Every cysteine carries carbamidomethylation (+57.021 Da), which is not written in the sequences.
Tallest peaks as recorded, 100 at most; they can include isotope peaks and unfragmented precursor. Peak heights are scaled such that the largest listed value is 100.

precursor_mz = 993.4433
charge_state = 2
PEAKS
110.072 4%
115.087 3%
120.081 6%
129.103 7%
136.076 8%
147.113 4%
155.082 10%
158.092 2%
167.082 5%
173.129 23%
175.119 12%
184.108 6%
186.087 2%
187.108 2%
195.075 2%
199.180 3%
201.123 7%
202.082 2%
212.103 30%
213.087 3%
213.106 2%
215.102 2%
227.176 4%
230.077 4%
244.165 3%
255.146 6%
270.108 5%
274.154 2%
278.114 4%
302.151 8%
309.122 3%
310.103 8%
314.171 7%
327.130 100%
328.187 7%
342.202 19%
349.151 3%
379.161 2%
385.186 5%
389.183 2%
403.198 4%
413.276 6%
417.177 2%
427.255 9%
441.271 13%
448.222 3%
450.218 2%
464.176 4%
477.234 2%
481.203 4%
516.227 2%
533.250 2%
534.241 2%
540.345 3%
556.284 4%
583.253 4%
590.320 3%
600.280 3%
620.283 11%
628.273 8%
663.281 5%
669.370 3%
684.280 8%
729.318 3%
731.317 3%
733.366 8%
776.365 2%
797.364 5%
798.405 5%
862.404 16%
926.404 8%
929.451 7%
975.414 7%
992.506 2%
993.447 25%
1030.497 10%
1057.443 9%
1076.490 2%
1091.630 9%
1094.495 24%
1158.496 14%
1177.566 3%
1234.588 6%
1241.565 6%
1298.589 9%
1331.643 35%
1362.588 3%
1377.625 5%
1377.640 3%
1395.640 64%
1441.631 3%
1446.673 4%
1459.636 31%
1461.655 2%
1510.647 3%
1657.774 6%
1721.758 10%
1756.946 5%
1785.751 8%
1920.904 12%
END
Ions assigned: 175.119 -> y1, 450.218 -> y3, 684.280 -> y5, 797.364 -> y6, 926.404 -> y7, 1057.443 -> y8, 1158.496 -> y9, 1362.588 -> y11, 1459.636 -> y12, 1785.751 -> y15, 201.123 -> b2, 158.092 -> y1-NH3, 533.250 -> y4-CH4SO, 620.283 -> y5-CH4SO, 733.366 -> y6-CH4SO, 862.404 -> y7-CH4SO, 1094.495 -> y9-CH4SO, 1241.565 -> y10-CH4SO, 1298.589 -> y11-CH4SO, 1395.640 -> y12-CH4SO, 1441.631 -> y12-H2O, 1721.758 -> y15-CH4SO, 173.129 -> a2, 993.447 -> precursor^2, 120.081 -> imm(F)
Putative peptide: TVPNDPGFTMELSM(+15.99)QM(+15.99)R [high, 99%]
Molecular formula: C82H132N22O29S3; Calculated mass: 1984.8693 Da; Precursor mass error: +1.4 ppm; Backbone bonds with an ion: 10 of 16

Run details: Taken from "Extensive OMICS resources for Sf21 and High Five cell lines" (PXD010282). The study covers Spodoptera frugiperda and Trichoplusia ni. The sample: strain: Sf21; material: cells; extract: tryptic peptides, high pH reversed-phase prefractionated; method: MaxQuant Andromeda peak list, HCD FTMS. The proteins were cleaved with trypsin. Fragments with a clear isotope pattern were recalculated as singly charged ions.